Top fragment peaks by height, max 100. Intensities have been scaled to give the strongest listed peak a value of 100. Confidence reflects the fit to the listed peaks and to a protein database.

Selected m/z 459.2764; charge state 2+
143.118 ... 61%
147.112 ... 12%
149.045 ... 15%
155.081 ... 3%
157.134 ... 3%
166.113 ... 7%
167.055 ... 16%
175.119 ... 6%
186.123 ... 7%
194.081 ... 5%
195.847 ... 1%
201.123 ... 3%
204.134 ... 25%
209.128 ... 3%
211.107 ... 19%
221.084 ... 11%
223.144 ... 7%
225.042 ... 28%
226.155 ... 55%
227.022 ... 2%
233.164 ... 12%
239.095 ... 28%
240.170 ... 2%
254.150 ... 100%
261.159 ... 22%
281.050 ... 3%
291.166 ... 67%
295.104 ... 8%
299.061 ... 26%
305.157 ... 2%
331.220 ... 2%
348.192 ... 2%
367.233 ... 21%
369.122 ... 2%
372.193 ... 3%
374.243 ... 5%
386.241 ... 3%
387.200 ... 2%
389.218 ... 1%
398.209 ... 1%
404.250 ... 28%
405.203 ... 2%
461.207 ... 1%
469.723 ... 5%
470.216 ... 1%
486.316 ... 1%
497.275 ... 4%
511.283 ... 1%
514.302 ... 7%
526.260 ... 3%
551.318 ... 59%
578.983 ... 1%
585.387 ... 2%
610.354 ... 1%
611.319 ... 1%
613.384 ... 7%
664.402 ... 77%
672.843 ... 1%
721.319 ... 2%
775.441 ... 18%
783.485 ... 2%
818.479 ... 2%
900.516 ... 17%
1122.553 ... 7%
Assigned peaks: y1 +K 147.11; y2 +G 204.13; y3 +S 291.17; y4 +L 404.25; y5 +F 551.32; y6 +I 664.40; b2 +[Delta:H(2)C(2)]-VQ 254.15; b3 +I 367.23; b4 +F 514.30; y2-18 186.12; y4-18 386.24; y7-17 775.44; b4-17 497.28; b5-17 610.35; a2 226.16; LS internal 201.12; IF-28 internal 233.16; IF internal 261.16; FLS internal 348.19; IFL internal 374.24; QIF internal 389.22
Top hit: [Delta:H(2)C(2)]-VQIFLSGK (90%)
PTMs: an acetaldehyde adduct on the N-terminus; Error: +0.0 ppm; Matched intensity: 62%; Bond coverage: 6 of 7; Species: Caenorhabditis elegans; Neutral mass: 916.538 Da

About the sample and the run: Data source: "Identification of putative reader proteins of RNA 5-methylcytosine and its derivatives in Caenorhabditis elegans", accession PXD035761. The biological material was derived from Caenorhabditis elegans. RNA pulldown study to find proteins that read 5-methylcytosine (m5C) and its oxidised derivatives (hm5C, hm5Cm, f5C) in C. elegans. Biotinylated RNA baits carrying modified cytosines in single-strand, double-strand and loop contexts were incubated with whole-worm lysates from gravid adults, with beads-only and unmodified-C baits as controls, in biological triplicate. The proteins underwent trypsin digestion. The measurements were made on Q Exactive. The peak lists were processed by MaxQuant, which moves fragments of known charge to their 1+ m/z.